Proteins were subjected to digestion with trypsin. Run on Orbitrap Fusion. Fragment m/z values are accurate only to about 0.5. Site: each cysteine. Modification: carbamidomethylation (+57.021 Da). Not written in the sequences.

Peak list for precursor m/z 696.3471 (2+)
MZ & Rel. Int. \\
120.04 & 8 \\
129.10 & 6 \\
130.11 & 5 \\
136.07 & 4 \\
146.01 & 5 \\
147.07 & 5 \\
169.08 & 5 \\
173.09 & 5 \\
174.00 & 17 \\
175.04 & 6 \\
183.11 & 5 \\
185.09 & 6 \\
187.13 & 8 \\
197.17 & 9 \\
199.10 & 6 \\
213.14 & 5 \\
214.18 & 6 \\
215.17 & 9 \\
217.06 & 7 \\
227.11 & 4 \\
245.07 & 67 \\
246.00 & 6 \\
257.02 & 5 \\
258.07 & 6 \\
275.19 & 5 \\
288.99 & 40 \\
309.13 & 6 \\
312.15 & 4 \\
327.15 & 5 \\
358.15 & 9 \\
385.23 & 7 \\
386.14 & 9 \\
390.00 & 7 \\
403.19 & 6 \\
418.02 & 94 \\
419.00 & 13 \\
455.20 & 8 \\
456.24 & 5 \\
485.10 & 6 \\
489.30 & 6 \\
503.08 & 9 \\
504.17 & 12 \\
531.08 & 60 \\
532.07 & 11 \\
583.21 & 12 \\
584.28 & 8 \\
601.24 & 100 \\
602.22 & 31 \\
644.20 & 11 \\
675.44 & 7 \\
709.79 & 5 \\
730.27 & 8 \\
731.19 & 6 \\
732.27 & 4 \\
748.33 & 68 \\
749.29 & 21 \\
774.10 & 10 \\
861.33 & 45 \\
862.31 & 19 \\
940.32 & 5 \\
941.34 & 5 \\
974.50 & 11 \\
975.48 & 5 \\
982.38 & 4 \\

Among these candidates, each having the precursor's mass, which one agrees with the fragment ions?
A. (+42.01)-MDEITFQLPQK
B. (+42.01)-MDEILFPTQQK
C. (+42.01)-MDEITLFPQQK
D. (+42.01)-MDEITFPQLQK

Answer: B ((+42.01)-MDEILFPTQQK). Looking at matched b and y ions, we get 9 for A, 13 for B, 9 for C and 8 for D.

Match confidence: 99%
Identified fragments:
imm. F: 120.04
y1-H2O: 129.10
a1: 146.01
y1: 147.07
b1: 174.00
y2-H2O: 257.02
y2-NH3: 258.07
y2: 275.19
b2: 288.99
y3-H2O: 385.23
y3-NH3: 386.14
a3: 390.00
y3: 403.19
b3: 418.02
b3 iso1: 419.00
a4: 503.08
y4: 504.17
b4: 531.08
b4 iso1: 532.07
y5-H2O: 583.21
y5: 601.24
y5 iso1: 602.22
b5: 644.20
y6-H2O: 730.27
y6: 748.33
y6 iso1: 749.29
y7: 861.33
y7 iso1: 862.31
y8: 974.50
y8 iso1: 975.48